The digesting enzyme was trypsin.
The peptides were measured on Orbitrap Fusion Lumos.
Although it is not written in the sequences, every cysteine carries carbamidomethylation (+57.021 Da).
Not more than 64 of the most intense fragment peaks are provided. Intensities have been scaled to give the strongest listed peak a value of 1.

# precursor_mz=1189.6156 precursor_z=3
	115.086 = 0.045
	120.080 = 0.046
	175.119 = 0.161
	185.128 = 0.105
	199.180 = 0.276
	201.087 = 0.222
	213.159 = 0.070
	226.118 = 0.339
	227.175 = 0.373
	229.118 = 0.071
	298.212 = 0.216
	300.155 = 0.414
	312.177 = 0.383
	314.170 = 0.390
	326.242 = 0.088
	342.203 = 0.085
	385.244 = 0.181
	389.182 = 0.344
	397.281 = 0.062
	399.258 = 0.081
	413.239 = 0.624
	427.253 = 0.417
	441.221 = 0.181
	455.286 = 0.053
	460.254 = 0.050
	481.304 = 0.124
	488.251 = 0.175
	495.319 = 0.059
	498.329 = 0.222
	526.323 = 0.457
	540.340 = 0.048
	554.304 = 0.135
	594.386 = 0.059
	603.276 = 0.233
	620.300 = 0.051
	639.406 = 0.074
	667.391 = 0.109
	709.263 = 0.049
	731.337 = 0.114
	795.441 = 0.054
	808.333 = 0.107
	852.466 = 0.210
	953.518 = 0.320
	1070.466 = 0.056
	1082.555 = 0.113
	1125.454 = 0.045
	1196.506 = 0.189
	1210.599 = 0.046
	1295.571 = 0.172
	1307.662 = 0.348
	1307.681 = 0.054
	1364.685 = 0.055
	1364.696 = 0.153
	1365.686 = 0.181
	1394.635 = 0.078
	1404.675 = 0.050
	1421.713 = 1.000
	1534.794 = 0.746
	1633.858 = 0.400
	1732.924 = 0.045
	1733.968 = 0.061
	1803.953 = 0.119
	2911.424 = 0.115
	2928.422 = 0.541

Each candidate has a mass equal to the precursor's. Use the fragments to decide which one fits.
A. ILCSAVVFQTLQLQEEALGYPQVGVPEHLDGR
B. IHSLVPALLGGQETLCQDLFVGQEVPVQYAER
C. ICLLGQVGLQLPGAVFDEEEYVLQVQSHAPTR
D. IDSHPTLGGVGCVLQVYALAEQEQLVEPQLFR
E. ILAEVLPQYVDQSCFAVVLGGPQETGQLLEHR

Answer E: ILAEVLPQYVDQSCFAVVLGGPQETGQLLEHR. The number of matched b and y ions is 3 for A, 1 for B, 1 for C, 4 for D and 23 for E.

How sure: 99%
Ion assignments:
* 1421.713 = y13
* 1534.794 = y14
* 413.239 = internal LAEV
* 2928.422 = y26
* 526.323 = b5
* 427.253 = b4
* 300.155 = internal AEV
* 1633.858 = y15
* 314.170 = internal LAE
* 312.177 = y2
* 227.175 = b2
* 1307.662 = y11
* 389.182 = internal PQY
* 226.118 = internal PQ
* 953.518 = y8
* 199.180 = a2
* 603.276 = internal PQYVD
* 498.329 = a5
* 201.087 = internal AE
* 298.212 = b3
* 852.466 = y7
* 441.221 = y3
* 488.251 = internal PQYV
* 175.119 = y1
* 1364.696 = y12
* 554.304 = y4
* 1803.953 = y17
* 2911.424 = y26-NH3
* 731.337 = internal PQYVDQ
* 1082.555 = y9
* 667.391 = y5
* 185.128 = internal LA
* 342.203 = internal EVL
* 399.258 = a4
* 639.406 = b6
* 229.118 = internal EV
* 213.159 = internal VL
* 795.441 = y6
* 1404.675 = y13-NH3
* 120.080 = F immonium
* 1210.599 = y10
* 1732.924 = y16